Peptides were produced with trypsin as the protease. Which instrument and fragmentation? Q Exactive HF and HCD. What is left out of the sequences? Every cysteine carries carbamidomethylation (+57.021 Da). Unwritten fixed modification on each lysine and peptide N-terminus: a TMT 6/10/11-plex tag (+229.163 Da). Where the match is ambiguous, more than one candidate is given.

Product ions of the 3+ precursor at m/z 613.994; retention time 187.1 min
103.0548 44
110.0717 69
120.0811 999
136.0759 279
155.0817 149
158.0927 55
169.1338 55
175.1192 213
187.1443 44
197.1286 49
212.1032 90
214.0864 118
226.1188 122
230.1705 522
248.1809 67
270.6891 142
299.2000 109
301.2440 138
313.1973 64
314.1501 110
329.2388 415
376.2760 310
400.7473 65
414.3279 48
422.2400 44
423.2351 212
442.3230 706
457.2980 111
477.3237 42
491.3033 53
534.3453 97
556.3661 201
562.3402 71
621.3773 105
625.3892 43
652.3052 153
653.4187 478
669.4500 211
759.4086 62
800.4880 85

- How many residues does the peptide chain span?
  14 residues long.

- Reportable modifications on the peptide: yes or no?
  Yes, it is modified: oxidation on M6.

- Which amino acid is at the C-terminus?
  Arginine, written R.

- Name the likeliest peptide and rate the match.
  VIPNFM(ox)LQGGDFTR
ID confidence: 0.99
Could also be: none in contention

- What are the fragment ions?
  120.0811 is imm(F), 442.3230 is b2, 230.1705 is tag ion, 653.4187 is b4, 329.2388 is b1, 175.1192 is y1, 423.2351 is y3, 652.3052 is y6, 301.2440 is a1, 212.1032 is int. PN, 800.4880 is b5, 158.0927 is y1-17, 414.3279 is a2
Further peaks fit a co-eluting peptide: AGVVLPGALTLSGTK, 3+, precursor 614.72. Ions: 376.2760 is y1, 457.2980 is b3, 477.3237 is y2, 534.3453 is y3, 556.3661 is b4, 621.3773 is y4, 669.4500 is b5